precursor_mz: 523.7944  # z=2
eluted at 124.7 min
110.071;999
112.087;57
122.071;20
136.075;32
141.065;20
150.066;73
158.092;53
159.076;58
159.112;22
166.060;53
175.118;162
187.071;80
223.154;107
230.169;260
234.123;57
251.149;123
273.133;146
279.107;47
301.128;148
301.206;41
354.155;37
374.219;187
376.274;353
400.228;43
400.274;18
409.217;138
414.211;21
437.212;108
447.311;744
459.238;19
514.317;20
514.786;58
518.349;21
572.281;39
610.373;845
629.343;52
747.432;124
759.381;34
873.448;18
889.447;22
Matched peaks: 376.274 [y_1 +K(tmt)], 447.311 [y_2 +A], 610.373 [y_3 +Y], 747.432 [y_4 +H], 374.219 [y_4²⁺], 187.071 [b_2 +GE], 437.212 [b_4 +LH], 159.076 [a_2], 409.217 [a_4], 514.786 [parent-H2O²⁺], 223.154 [internal-LH-CO], 251.149 [internal-LH], 273.133 [internal-HY-CO], 301.128 [internal-HY], 414.211 [internal-LHY], 110.071 [H immonium], 136.075 [Y immonium], 230.169 [tag ion]
Best hit: GELHYAK(tmt)
Estimated probability: 0.98
Monoisotopic mass: 1045.5759 Da
Error: -1.6 ppm
Intensity explained: 83%
Bonds covered: 5 of 6
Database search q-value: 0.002
Neutral mass: 1045.574 Da
Order not fixed by the main ion series: G1-E2

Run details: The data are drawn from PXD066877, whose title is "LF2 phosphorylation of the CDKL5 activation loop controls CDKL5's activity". Species: Chlamydomonas reinhardtii. Experimental condition: method: TMT 6-plex, Q Exactive Plus. Proteolysis: trypsin. Fragmentation: HCD.